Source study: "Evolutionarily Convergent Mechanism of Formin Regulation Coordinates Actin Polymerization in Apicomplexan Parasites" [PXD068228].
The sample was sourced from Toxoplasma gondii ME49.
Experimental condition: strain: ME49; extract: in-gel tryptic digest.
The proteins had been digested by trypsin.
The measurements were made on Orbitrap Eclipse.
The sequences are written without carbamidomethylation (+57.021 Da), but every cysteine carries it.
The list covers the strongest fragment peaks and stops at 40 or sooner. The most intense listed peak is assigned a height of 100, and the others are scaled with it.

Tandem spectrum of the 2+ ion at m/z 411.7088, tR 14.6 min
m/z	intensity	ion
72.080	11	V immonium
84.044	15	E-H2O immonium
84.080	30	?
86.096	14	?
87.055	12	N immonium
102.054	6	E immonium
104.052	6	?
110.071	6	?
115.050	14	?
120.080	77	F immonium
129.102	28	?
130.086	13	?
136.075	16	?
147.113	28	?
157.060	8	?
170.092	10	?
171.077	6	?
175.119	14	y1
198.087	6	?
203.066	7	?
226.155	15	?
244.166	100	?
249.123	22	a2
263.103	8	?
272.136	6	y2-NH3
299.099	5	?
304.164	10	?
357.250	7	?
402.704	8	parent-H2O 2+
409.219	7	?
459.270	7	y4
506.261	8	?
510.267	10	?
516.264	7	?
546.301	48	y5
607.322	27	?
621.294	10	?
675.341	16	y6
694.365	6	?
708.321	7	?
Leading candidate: FESAVNR (confidence 90%)
Modified residues: none | Elemental formula: C35H55N11O12 | Monoisotopic mass: 821.4032 Da | Precursor error: -0.1 ppm | Share of listed intensity explained: 36% | Backbone bonds with an ion: 4 of 6 | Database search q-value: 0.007 | Protein: Uncharacterized protein (TGME49_256840, S8F3I2) | Species: Toxoplasma gondii | Precursor neutral mass: 821.403 Da